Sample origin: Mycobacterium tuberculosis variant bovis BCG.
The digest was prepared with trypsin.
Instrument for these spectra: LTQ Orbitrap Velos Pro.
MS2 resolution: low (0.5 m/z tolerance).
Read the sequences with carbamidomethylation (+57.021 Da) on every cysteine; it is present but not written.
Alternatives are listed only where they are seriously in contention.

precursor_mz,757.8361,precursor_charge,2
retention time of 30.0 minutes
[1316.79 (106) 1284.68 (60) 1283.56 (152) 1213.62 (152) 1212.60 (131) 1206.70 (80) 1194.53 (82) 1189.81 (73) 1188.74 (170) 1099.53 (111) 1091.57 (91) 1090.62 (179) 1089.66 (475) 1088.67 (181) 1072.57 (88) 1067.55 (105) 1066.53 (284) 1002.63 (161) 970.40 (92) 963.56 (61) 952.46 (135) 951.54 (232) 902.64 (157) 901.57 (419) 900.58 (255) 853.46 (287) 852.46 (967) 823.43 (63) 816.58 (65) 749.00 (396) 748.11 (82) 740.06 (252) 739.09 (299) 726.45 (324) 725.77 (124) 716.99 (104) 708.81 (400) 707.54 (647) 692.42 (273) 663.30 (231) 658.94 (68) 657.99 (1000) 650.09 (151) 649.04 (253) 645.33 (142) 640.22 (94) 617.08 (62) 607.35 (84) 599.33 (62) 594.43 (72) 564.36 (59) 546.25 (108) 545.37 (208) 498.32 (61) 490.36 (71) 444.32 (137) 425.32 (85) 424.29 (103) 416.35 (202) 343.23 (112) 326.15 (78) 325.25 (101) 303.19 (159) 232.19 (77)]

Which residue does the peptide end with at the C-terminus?
Arginine (R)

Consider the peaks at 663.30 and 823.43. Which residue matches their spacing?
It works out to 160.13, which fits cysteine (C) with carbamidomethylation (residue mass 160.03).

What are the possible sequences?
AETM(+15.99)DVCFELAGR (firm)

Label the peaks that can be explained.
y2 232.19
y3 303.19
y4 416.35
y5 545.37
b5 564.36
y10^2 607.35
b6-H2O 645.33
y11^2 657.99
b6 663.30
y6 692.42
prec-H2O^2 749.00
b7 823.43
y7 852.46
y7+i 853.46
y8 951.54
y8+i 952.46
b8 970.40
y9 1066.53
y9+i 1067.55
b9 1099.53
b10-H2O 1194.53
b10 1212.60
y10 1213.62
b11 1283.56
b11+i 1284.68

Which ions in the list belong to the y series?
y2, y3, y4, y5, y6, y7, y8, y9, y10 and y11.

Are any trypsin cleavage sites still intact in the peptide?
Missed sites: 0.